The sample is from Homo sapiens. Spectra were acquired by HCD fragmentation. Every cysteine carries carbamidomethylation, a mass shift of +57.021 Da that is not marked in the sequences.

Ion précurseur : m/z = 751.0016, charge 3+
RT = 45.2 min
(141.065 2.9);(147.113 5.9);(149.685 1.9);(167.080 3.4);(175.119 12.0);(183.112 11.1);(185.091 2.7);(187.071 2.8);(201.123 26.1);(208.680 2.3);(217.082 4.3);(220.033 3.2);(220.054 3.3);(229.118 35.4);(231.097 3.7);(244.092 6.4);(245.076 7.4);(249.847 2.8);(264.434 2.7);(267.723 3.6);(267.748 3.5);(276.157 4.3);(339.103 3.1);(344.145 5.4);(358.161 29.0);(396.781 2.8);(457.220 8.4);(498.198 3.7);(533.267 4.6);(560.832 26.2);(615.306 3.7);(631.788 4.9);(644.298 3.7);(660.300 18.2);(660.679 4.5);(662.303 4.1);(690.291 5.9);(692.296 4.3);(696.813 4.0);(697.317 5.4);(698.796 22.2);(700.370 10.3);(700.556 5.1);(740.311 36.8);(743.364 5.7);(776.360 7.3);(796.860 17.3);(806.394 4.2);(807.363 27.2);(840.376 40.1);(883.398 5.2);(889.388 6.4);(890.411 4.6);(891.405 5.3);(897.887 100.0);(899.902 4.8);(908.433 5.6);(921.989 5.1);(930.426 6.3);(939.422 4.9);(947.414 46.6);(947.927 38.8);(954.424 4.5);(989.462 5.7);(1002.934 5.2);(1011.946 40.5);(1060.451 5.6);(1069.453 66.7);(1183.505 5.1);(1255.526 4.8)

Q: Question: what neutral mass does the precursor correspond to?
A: 2249.983 Da, where the mass equals 3 times (m/z − 1.00728).

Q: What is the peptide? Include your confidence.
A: IDEVDSLCGSRNENESEAAR
Certainty: 99%

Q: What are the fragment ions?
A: 175.119 y(1), 201.123 a(2), 217.082 int. ES, 229.118 b(2), 244.092 int. NE, 245.076 int. DE, 344.145 int. DEV, 358.161 b(3), 457.220 b(4), 533.267 y(5), 631.788 y(11)²⁺, 644.298 y(6)-H2O, 660.300 y(12)²⁺, 662.303 y(6), 740.311 y(13)²⁺, 776.360 y(7), 796.860 y(14)²⁺, 840.376 y(15)²⁺, 889.388 y(16)-NH3²⁺, 897.887 y(16)²⁺, 947.414 y(17)²⁺, 1002.934 y(18)-H2O²⁺, 1011.946 y(18)²⁺, 1060.451 y(19)-H2O²⁺, 1069.453 y(19)²⁺

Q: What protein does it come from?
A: Vacuolar protein sorting-associated protein 4A (VPS4A, Q9UN37), residues 226 to 245.